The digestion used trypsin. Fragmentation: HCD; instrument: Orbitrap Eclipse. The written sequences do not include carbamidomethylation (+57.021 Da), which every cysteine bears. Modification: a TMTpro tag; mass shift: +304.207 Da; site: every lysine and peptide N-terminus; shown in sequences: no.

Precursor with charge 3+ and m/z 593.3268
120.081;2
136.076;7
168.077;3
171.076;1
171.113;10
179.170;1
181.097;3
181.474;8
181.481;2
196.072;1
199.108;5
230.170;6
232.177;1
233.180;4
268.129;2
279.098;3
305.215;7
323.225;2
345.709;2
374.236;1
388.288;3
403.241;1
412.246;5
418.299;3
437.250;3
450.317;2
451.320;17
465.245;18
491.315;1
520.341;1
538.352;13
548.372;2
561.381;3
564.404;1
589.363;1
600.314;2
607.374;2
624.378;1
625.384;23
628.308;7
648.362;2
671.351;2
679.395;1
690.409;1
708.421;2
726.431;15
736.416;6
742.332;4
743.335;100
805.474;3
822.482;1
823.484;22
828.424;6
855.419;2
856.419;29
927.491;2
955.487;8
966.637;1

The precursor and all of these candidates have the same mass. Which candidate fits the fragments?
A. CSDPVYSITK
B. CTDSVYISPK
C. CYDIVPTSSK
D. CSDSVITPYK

C, which is CYDIVPTSSK. The matched b and y ions number 2 for A, 3 for B, 11 for C and 2 for D.

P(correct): 99%
What each peak is:
743.335,b3+
856.419,b4+
625.384,y3+
823.484,y5+
465.245,b1+
451.320,y1+
726.431,y4+
538.352,y2+
171.113,PT-CO internal
955.487,b5+
136.076,imm(Y)
628.308,b2+
305.215,tag ion
828.424,a4+
412.246,y5++
199.108,PT internal
279.098,YD internal
181.097,PT-H2O internal
437.250,a1+
805.474,y5-H2O+
600.314,a2+
607.374,y3-H2O+
708.421,y4-H2O+
927.491,a5+
648.362,y9-H2O++
403.241,y5-H2O++
520.341,y2-H2O+